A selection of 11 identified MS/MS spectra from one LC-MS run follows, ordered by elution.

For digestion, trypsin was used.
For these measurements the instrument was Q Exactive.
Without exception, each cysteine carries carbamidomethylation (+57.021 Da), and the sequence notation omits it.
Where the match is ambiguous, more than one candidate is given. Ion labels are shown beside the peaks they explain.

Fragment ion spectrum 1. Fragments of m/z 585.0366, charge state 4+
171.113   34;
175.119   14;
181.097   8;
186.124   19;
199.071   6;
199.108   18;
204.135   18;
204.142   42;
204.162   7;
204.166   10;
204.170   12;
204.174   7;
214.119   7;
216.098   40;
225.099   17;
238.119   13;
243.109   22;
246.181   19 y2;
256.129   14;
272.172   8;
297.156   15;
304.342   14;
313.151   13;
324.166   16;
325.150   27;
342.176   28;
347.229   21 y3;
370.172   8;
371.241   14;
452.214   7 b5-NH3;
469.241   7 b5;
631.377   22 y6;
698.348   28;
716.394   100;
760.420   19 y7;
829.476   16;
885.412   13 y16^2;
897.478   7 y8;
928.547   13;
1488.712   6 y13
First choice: VGPTNVGSHYQGQDHEGQVTVK
How sure: 90%
Precursor mass error: +1.2 ppm
Order taken from the database: V1-N5, G7-H9, Y10-D14, G17-V19, V21-K22

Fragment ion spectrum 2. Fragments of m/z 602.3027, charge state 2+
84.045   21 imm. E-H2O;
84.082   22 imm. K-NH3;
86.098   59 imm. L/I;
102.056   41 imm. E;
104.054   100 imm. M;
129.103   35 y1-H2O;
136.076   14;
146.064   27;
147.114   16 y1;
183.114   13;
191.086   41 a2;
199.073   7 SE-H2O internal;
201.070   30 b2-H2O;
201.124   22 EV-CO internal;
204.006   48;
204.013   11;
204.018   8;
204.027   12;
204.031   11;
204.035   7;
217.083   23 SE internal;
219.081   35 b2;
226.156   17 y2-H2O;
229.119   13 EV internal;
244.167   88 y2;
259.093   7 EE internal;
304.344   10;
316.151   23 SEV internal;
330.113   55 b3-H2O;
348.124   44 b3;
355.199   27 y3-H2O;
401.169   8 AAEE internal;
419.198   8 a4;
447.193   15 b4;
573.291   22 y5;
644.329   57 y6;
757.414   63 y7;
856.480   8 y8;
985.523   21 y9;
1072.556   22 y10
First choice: MSEVIAAEEPK
How sure: 99%
Precursor mass error: +4.6 ppm
Order taken from the database: A7-E9

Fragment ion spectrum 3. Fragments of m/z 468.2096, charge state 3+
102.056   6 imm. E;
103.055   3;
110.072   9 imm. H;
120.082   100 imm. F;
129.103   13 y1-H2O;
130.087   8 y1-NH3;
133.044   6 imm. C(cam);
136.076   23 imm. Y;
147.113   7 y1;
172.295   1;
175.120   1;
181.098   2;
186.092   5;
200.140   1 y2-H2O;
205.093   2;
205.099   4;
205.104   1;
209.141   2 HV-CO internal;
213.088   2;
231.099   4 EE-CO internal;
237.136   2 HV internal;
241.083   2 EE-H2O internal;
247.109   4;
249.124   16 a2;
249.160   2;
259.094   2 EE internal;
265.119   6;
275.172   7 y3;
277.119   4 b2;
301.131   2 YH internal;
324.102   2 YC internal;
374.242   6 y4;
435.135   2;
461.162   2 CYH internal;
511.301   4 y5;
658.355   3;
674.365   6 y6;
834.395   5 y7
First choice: FEEYCYHVGAK
How sure: 99%
Precursor mass error: +3.3 ppm
Order taken from the database: F1-E2, E3-Y4, G9-A10

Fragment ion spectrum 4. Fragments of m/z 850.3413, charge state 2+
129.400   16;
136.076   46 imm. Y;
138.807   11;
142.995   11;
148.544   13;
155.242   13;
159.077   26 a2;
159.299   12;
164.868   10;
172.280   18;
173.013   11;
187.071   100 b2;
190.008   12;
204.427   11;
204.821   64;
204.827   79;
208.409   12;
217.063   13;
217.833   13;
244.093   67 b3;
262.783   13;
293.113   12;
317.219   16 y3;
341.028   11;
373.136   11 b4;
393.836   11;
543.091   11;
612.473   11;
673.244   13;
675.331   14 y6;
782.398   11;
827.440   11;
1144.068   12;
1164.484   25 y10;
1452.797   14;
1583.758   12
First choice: DAGEYECEAENDLGK
How sure: 90%
Precursor mass error: +0.1 ppm
Order taken from the database: D1-A2, E6-A9, E10-D12, L13-K15

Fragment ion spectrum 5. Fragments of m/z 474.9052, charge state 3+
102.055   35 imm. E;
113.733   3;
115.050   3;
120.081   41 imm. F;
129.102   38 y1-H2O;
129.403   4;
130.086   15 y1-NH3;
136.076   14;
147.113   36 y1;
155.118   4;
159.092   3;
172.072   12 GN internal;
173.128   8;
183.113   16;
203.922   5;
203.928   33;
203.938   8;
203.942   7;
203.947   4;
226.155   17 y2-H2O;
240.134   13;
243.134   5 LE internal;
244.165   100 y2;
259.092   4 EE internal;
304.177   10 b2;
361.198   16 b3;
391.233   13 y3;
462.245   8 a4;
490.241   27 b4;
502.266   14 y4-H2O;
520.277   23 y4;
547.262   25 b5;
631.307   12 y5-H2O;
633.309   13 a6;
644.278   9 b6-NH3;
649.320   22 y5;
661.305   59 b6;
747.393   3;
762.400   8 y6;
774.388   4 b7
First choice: RFGEGNLEEFPK
How sure: 99%
Precursor mass error: -0.1 ppm
Order taken from the database: R1-F2

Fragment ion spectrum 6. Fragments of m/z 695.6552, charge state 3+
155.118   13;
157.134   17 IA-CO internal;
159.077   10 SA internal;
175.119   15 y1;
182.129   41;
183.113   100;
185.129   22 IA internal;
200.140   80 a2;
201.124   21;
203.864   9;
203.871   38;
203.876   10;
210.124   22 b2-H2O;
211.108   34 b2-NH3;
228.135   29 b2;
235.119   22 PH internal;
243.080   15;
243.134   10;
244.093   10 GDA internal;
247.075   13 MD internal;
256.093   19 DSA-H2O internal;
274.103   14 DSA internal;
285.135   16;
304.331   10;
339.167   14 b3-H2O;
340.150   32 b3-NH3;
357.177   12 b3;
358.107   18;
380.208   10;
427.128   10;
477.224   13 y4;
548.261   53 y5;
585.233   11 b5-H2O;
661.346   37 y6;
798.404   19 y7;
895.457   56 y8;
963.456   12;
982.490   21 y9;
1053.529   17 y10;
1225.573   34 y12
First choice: QVEMDSAVGDASPHIANMGR
How sure: 99%
Precursor mass error: +1.1 ppm
Order taken from the database: Q1-V2, M4-V8, G9-D10, N17-G19

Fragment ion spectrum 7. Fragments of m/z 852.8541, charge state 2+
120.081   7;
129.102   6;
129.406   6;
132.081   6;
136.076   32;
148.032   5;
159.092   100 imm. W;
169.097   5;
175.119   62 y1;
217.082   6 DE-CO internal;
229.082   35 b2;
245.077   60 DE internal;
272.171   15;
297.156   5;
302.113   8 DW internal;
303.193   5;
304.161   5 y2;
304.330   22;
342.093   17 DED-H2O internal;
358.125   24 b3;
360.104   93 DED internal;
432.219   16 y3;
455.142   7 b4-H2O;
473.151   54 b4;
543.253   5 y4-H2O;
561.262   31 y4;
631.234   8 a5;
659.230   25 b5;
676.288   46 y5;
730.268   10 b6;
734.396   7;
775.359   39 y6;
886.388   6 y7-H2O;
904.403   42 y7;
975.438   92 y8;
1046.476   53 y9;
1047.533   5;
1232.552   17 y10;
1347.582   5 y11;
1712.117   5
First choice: [+42.0106]-ADEDWAAEVDEQER
How sure: 99%
Precursor mass error: +1.5 ppm
Order taken from the database: A1-D2

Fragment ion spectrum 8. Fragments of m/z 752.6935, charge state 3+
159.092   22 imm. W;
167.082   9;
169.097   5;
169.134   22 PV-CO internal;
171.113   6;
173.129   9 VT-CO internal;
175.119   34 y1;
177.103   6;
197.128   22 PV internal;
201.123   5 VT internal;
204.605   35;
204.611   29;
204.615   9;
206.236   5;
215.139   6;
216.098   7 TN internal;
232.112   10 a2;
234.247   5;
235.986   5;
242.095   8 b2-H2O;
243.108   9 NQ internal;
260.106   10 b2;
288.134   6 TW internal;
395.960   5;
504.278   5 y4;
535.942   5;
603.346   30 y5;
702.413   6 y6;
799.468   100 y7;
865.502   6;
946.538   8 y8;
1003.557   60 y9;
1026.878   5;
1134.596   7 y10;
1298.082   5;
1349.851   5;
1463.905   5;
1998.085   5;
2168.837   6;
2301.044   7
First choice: QMMTTWTNQMGFPVVTVER
How sure: 99%
Precursor mass error: +2.2 ppm
Order taken from the database: Q1-M2, M3-Q9, T16-E18

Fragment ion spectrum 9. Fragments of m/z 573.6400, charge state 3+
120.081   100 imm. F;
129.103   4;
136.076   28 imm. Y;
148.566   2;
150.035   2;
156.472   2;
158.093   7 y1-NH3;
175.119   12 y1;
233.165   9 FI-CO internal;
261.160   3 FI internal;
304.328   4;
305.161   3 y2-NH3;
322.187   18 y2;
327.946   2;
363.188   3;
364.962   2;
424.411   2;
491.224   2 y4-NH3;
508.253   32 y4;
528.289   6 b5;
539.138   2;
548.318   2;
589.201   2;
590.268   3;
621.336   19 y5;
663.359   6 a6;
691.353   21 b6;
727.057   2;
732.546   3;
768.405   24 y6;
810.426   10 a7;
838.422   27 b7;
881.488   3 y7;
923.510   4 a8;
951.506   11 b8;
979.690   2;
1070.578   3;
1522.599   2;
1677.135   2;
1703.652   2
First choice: RAQTAYFIFLGEFR
How sure: 99%
Precursor mass error: +2.4 ppm
Order taken from the database: R1-A5, G11-E12

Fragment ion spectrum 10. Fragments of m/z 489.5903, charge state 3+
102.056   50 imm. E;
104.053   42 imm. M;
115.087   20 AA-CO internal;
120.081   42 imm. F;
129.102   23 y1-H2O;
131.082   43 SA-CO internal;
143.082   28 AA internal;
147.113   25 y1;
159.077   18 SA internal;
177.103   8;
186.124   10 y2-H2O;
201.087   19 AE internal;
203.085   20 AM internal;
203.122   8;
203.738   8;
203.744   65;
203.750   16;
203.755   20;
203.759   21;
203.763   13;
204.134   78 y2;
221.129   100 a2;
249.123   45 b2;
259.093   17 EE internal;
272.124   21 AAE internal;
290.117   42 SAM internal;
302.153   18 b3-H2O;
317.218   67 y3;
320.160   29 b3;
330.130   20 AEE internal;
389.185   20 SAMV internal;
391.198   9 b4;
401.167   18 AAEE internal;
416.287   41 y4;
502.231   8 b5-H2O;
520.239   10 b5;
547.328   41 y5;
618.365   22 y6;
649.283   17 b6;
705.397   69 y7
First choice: TFAAEEISAMVLGK
How sure: 99%
Precursor mass error: +0.3 ppm
Order taken from the database: T1-F2

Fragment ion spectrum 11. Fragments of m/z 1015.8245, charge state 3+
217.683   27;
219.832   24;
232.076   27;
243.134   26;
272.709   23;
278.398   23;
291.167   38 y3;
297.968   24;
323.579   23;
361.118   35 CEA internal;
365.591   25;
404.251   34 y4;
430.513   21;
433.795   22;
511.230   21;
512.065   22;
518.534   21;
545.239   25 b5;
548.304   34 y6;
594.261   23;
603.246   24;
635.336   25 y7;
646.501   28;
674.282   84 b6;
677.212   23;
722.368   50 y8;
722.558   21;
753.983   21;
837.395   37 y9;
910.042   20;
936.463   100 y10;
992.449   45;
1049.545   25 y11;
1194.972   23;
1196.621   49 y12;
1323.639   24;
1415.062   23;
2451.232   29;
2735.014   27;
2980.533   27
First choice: ICEAAEPPPCQTPVDLAFIVDSSGSIGSK
How sure: 90%
Precursor mass error: +1.5 ppm
Order taken from the database: I1-A5, P7-A17, G24-S25, G27-K29